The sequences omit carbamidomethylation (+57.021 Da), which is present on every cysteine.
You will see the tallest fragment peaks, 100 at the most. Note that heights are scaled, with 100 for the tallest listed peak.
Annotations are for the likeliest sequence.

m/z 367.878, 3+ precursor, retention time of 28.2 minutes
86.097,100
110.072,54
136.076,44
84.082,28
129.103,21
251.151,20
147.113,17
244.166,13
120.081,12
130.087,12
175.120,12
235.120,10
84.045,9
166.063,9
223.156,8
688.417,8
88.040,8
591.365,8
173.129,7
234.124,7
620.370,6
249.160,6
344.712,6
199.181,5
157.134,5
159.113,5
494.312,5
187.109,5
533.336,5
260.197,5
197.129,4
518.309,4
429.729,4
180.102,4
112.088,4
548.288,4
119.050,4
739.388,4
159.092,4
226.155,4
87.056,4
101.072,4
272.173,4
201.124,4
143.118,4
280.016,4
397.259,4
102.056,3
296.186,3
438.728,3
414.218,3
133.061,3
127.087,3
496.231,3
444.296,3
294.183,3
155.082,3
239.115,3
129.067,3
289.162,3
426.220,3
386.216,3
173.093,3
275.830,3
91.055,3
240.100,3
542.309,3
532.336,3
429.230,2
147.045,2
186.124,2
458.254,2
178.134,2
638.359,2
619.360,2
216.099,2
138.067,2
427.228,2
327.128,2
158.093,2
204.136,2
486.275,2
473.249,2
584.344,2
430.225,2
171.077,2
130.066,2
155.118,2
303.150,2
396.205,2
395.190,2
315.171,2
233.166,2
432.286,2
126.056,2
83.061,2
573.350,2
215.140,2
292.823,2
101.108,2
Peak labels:
| m/z | ion |
|---|---|
| 147.113 | y1 |
| 260.197 | y2 |
| 397.259 | y3 |
| 494.312 | y4 |
| 591.365 | y5 |
| 296.186 | y5++ |
| 688.417 | y6 |
| 344.712 | y6++ |
| 275.830 | y7+++ |
| 414.218 | b3 |
| 129.103 | y1-H2O |
| 130.087 | y1-NH3 |
| 396.205 | b3-H2O |
| 249.160 | a2 |
| 386.216 | a3 |
| 223.156 | internal-LH-CO |
| 235.120 | internal-HP |
| 251.151 | internal-LH |
| 429.230 | internal-HPPP |
| 542.309 | internal-PPPHL |
| 84.082 | imm. K-NH3 |
| 86.097 | imm. L/I |
| 101.108 | imm. K |
| 110.072 | imm. H |
| 136.076 | imm. Y |
ID: YLHPPPHLK
Certainty: 0.99
Bond coverage: 7 of 8 | Order not fixed by the main ion series: Y1-L2

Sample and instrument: The sample analysed here came from Homo sapiens. Conditions of this sample: time: 3 h; method: label-free. Digestion enzyme: trypsin. Spectra were acquired by HCD fragmentation.